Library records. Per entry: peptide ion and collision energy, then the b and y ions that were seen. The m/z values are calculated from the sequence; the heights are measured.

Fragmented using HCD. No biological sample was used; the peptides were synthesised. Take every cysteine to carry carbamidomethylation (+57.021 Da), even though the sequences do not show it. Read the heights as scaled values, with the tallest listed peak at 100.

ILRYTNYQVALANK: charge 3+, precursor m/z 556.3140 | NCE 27
147.113,"3" = y1
223.142,"1" = y4 2+
227.175,"4" = b2
258.661,"2" = y5 2+
261.156,"16" = y2
308.195,"4" = y6 2+
324.197,"1" = b5 2+
332.193,"22" = y3
372.224,"4" = y7 2+
381.219,"8" = b6 2+
383.277,"5" = b3
445.277,"28" = y4
453.756,"8" = y8 2+
462.751,"31" = b7 2+
516.314,"100" = y5
526.780,"25" = b8 2+
546.340,"3" = b4
576.314,"9" = b9 2+
611.833,"3" = b10 2+
615.382,"100" = y6
647.388,"9" = b5
720.883,"8" = y12 2+
743.441,"25" = y7
760.915,"2" = b13 2+
761.430,"63" = b6
777.425,"6" = y13 2+
906.504,"6" = y8
924.494,"28" = b7
1020.547,"1" = y9
1052.552,"22" = b8
1151.621,"1" = b9
1222.658,"1" = b10

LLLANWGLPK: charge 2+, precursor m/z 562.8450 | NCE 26
147.113,"1" = y1
227.175,"55" = b2
244.166,"23" = y2
340.259,"10" = b3
357.250,"3" = y3
357.700,"1" = y6 2+
393.219,"1" = y7 2+
411.297,"2" = b4
414.271,"5" = y4
449.761,"17" = y8 2+
506.303,"5" = y9 2+
525.340,"1" = b5
600.350,"6" = y5
711.419,"1" = b6
714.393,"20" = y6
768.440,"2" = b7
785.430,"46" = y7
881.524,"3" = b8
898.515,"100" = y8
1011.599,"8" = y9

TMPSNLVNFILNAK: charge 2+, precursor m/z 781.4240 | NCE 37
147.113,"26" = y1
218.150,"33" = y2
233.095,"24" = b2
332.193,"75" = y3
445.277,"100" = y4
558.361,"43" = y5
665.380,"13" = y12 2+
705.429,"42" = y6
819.472,"97" = y7
918.541,"76" = y8
1031.625,"22" = y9
1145.668,"31" = y10
1232.700,"38" = y11
1329.753,"22" = y12

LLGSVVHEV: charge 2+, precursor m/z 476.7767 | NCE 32
118.086,"1" = y1
227.175,"29" = b2
247.129,"2" = y2
284.197,"3" = b3
371.229,"1" = b4
384.188,"100" = y3
420.235,"1" = y8 2+
483.256,"24" = y4
582.325,"8" = y5
669.357,"10" = y6
726.378,"100" = y7
839.462,"27" = y8

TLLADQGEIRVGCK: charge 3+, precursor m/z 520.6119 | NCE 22
215.139,"22" = b2
328.223,"4" = b3
366.713,"1" = y6 2+
399.260,"1" = b4
459.745,"1" = y8 2+
523.774,"4" = y9 2+
581.288,"12" = y10 2+
616.806,"32" = y11 2+
673.348,"100" = y12 2+
729.890,"2" = y13 2+
918.483,"1" = y8

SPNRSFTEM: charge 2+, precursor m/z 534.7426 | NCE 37
150.058,"100" = y1
185.092,"24" = b2
228.122,"3" = b4 2+
271.638,"4" = b5 2+
279.101,"5" = y2
299.135,"1" = b3
345.172,"3" = b6 2+
380.149,"2" = y3
385.679,"1" = y6 2+
395.696,"3" = b7 2+
455.236,"35" = b4
460.217,"2" = b8 2+
491.227,"2" = y8 2+
542.268,"29" = b5
689.337,"55" = b6
770.350,"6" = y6
790.384,"39" = b7
884.393,"27" = y7
919.427,"38" = b8
981.446,"7" = y8

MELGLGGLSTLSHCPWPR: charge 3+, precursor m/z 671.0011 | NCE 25
175.119,"7" = y1
261.090,"54" = b2
374.174,"8" = b3
431.196,"6" = b4
555.304,"7" = y4
620.798,"6" = y10 2+
705.851,"19" = y12 2+
734.362,"74" = y13 2+
790.904,"23" = y14 2+
819.414,"90" = y15 2+
875.956,"100" = y16 2+
940.478,"18" = y17 2+

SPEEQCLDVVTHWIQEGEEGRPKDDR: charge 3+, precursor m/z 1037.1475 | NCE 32
175.119,"77" = y1
185.092,"32" = b2
290.146,"100" = y2
314.135,"28" = b3
422.225,"6" = y7 2+
443.177,"26" = b4
486.746,"9" = y8 2+
571.236,"14" = b5
630.321,"8" = y5
644.300,"7" = y11 2+
857.911,"11" = y14 2+
926.440,"19" = y15 2+
976.446,"9" = b16 2+
976.964,"13" = y16 2+
1026.498,"25" = y17 2+
1076.032,"7" = y18 2+
1133.546,"17" = y19 2+
1158.550,"9" = y10
1190.088,"13" = y20 2+
1270.103,"11" = y21 2+
1511.702,"8" = y25 2+

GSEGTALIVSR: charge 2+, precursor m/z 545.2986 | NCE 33
145.061,"34" = b2
175.119,"74" = y1
262.151,"38" = y2
274.103,"11" = b3
331.125,"8" = b4
361.219,"73" = y3
474.303,"94" = y4
516.788,"11" = y10 2+
587.388,"93" = y5
658.425,"98" = y6
759.472,"42" = y7
816.494,"100" = y8
945.536,"16" = y9